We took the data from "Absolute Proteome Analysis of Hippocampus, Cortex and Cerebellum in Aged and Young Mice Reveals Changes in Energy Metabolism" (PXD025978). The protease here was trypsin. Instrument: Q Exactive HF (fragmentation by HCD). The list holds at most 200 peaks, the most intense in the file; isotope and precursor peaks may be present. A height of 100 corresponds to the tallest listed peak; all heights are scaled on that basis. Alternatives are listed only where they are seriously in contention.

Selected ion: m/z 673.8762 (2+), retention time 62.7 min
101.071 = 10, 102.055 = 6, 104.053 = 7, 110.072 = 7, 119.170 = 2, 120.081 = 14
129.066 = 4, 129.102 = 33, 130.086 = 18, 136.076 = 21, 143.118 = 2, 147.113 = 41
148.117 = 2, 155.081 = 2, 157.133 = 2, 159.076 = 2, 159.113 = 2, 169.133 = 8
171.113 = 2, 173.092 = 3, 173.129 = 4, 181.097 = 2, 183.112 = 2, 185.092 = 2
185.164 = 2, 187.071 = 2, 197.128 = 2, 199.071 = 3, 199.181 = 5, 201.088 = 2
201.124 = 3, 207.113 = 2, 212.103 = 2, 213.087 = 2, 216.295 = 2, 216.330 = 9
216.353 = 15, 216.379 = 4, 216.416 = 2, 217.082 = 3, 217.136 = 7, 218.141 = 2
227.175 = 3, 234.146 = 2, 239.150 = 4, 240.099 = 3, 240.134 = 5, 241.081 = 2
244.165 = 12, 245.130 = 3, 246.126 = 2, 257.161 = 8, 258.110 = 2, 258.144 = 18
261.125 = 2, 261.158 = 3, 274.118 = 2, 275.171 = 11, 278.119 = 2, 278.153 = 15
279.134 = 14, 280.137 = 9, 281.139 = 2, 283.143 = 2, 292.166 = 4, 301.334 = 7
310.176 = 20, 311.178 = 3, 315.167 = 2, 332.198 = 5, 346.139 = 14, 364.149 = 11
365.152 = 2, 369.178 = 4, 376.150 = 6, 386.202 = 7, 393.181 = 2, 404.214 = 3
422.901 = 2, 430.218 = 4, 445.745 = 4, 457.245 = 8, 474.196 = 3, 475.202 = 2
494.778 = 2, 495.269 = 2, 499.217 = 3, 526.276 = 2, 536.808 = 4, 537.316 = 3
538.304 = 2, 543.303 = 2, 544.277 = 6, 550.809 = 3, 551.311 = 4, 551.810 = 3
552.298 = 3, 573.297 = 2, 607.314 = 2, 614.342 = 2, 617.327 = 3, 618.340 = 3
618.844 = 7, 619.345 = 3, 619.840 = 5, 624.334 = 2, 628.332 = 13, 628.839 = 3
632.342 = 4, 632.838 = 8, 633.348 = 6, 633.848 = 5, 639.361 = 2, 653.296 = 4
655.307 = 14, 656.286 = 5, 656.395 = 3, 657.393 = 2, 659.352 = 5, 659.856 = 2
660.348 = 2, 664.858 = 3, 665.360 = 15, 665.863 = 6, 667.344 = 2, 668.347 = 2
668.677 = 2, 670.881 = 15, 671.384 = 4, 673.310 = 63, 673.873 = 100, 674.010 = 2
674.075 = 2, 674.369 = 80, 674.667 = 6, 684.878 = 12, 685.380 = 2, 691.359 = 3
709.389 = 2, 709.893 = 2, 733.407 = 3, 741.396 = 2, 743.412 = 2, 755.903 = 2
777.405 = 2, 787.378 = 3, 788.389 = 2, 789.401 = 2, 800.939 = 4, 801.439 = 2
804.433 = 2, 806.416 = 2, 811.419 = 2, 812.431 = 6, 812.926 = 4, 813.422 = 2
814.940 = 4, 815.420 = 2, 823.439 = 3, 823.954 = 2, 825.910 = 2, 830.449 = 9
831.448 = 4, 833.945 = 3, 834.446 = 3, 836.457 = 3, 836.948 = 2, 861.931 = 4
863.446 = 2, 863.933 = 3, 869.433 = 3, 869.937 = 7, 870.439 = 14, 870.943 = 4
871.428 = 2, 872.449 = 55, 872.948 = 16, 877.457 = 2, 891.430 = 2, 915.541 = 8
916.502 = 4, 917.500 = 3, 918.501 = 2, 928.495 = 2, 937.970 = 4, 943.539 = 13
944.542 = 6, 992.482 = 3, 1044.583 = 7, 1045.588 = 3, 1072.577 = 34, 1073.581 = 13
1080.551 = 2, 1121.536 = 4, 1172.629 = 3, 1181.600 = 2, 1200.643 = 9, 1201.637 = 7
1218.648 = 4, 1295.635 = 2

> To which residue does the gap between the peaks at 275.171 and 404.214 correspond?
The spacing comes out at 129.043. That corresponds to glutamate (E), residue mass 129.043.

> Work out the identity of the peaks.
147.113 = y1 +K | 275.171 = y2 +Q | 404.214 = y3 +E | 691.359 = y6 +SSI | 804.433 = y7 +I | 537.316 = y9^2 +RI | 274.118 = b2 +SW | 430.218 = b3 +R | 543.303 = b4 +I | 656.395 = b5 +I | 743.412 = b6 +S | 830.449 = b7 +S | 943.539 = b8 +I | 1072.577 = b9 +E | 1200.643 = b10 +Q | 129.102 = y1-18 | 130.086 = y1-17 | 257.161 = y2-18 | 258.144 = y2-17 | 386.202 = y3-18 | 526.276 = b4-17 | 639.361 = b5-17 | 812.431 = b7-18 | 246.126 = a2 | 915.541 = a8 | 1044.583 = a9 | 664.858 = parent-18^2 | 665.360 = parent-17^2 | 673.873 = parent^2 | 101.071 = imm. Q | 102.055 = imm. E | 148.117 = y1 isotope | 657.393 = b5 isotope | 665.863 = parent-17^2 isotope | 674.369 = parent^2 isotope | 831.448 = b7 isotope | 944.542 = b8 isotope | 1045.588 = a9 isotope | 1073.581 = b9 isotope | 1201.637 = b10 isotope

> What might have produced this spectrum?
SWRIISSIEQK
P(correct): 99%